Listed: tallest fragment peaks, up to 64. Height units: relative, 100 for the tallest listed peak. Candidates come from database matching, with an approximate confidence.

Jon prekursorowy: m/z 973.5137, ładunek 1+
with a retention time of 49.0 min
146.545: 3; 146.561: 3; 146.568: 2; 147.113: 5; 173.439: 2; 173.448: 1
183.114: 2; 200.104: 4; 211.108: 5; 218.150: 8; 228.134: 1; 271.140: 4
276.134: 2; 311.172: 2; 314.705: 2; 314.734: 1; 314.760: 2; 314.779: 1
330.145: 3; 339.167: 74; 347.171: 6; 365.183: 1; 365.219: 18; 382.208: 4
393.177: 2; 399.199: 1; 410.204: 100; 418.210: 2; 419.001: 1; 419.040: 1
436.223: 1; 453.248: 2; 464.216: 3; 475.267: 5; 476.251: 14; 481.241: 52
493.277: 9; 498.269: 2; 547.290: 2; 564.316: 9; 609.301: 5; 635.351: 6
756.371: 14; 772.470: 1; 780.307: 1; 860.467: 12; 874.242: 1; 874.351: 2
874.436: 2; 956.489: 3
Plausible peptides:
* [Gln->pyro-Glu]-QVQAAQFAK	0.99
Modified residues: cyclisation to pyroglutamate on the N-terminus | Formula: C44H68N12O13 | Calculated mass: 972.5029 Da | Precursor error: +3.6 ppm | Neutral mass: 972.506 Da | Order taken from the database: Q1-V2
Identified fragments:
410.20 → b4
339.17 → b3
481.24 → b5
365.22 → y3
756.37 → b7
476.25 → y4-NH3
493.28 → y4
564.32 → y5
218.15 → y2
347.17 → internal-AQF
635.35 → y6
475.27 → y4-H2O
211.11 → b2
609.30 → b6
147.11 → y1
271.14 → internal-QAA
200.10 → internal-QA
382.21 → a4
464.22 → b5-NH3
956.49 → p-NH3
393.18 → b4-NH3
311.17 → a3
418.21 → internal-AAQF
453.25 → a5
547.29 → y5-NH3
183.11 → a2
276.13 → internal-QF
399.20 → internal-QAAQ
228.13 → internal-VQ

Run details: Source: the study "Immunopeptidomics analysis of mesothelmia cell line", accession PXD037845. Species sampled: Homo sapiens. Protease treatment was omitted before the peptides were measured. The experiment used Orbitrap Fusion as its mass spectrometer.